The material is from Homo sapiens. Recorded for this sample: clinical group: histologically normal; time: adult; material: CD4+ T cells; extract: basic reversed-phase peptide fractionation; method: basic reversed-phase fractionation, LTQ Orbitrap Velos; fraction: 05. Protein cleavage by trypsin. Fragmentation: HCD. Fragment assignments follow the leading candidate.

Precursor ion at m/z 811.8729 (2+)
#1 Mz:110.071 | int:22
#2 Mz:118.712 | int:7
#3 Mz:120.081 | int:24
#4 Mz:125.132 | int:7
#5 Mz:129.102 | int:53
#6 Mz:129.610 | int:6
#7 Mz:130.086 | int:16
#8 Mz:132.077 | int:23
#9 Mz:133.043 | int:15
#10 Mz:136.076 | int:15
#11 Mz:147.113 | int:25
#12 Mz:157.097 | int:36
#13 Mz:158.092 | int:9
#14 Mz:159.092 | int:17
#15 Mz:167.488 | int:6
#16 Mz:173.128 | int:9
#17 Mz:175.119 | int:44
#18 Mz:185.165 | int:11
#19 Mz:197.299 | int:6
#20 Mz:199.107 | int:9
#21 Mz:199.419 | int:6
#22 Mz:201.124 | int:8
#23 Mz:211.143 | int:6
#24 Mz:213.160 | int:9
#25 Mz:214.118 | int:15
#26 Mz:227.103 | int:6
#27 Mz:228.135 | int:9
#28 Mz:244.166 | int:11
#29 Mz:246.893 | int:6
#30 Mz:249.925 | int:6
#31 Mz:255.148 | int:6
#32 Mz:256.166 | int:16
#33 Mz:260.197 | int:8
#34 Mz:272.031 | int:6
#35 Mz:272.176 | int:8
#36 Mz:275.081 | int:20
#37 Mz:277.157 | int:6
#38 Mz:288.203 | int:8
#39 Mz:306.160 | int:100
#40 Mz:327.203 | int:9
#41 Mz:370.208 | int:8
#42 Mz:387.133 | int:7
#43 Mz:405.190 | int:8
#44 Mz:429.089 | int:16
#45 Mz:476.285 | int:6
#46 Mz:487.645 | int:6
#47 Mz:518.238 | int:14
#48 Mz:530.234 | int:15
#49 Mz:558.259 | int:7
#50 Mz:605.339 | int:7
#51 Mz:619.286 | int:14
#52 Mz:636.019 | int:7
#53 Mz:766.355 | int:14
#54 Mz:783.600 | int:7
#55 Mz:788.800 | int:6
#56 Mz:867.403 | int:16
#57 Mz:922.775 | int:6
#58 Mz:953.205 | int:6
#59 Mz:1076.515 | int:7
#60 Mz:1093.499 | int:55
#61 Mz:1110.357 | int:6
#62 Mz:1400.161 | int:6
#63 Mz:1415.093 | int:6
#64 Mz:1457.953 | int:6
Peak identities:
175.119  y1
306.160  y2
518.238  y4
619.286  y5
766.355  y6
867.403  y7
1093.499  y9
157.097  b1
256.166  b2
370.208  b3
530.234  b4
158.092  y1-NH3
129.102  a1
199.107  TP internal
214.118  VN internal
227.103  PE internal
275.081  NC[+57.0215] internal
387.133  C[+57.0215]PE internal
120.081  imm. F
133.043  imm. C(cam)
Top candidate: [+43.0058]-LVNC[+57.0215]PETFTPDMR (prob. 0.99)
Mods: carbamylation on the N-terminus and carbamidomethylation on C4 | Elemental formula: C68H107N19O23S2 | Theoretical neutral mass: 1621.7229 Da | Intensity explained: 56% | Cleavages seen: 10 of 12 | Protein: Pyruvate dehydrogenase phosphatase regulatory subunit, mitochondrial (PDPR, Q8NCN5) | Observed mass: 1621.731 Da